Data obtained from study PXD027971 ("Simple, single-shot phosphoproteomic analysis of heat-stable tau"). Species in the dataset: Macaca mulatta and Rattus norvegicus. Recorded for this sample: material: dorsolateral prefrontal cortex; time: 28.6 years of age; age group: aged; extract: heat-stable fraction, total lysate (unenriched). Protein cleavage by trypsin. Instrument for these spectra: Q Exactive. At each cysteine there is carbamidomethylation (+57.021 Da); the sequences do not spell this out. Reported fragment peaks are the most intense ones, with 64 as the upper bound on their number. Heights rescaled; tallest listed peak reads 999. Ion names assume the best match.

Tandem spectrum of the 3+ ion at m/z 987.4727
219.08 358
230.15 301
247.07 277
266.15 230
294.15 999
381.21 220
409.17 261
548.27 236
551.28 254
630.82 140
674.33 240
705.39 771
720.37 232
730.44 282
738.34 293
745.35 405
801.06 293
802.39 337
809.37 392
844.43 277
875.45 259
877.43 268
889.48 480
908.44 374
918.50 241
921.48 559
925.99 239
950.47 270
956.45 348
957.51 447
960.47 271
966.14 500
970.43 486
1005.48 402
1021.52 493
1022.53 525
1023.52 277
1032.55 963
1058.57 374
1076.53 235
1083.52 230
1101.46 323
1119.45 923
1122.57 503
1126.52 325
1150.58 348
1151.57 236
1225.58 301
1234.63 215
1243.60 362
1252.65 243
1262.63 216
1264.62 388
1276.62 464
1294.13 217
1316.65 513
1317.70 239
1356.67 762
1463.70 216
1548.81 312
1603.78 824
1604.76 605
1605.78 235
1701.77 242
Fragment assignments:
  294.15 y2 +M(ox)K
  409.17 y3 +D
  738.34 y6 +SLE
  809.37 y7 +A
  908.44 y8 +V
  1021.52 y9 +L
  1122.57 y10 +T
  1316.65 y12 +GH
  1463.70 y13 +F
  921.48 y17 2+
  247.07 b2 +DM
  1119.45 b10
  1701.77 b16
  970.43 b18 2+ +HT
  1076.53 b20 2+ +LV
  1276.62 b24 2+
  230.15 y2-CH4SO
  674.33 y6-CH4SO
  1058.57 y10-CH4SO
  1252.65 y12-CH4SO
  889.48 y17-CH4SO 2+
  1101.46 b10-H2O
  219.08 a2
  966.14 parent-CH4SO 3+
  266.15 int. APP
Proposed sequence: DMQGTEEEKAPPALFGHTLVASLEDM(ox)K
Confidence: probable, 90%
Modified residues: oxidation on M26 | Elemental formula: C127H202N32O45S2 | Precursor mass error: +0.7 ppm | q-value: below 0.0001 | Residues whose order the peaks leave open: D1-M2, Q3-A10, P11-L14, S22-E24, M26-K27
Probable co-eluting peptide: EHEYLGNLSTVLPTEGTLQETVNEASK (3+, m/z 987.16): y9 1005.48, b11 1243.60, b12 1356.67, y15 1603.78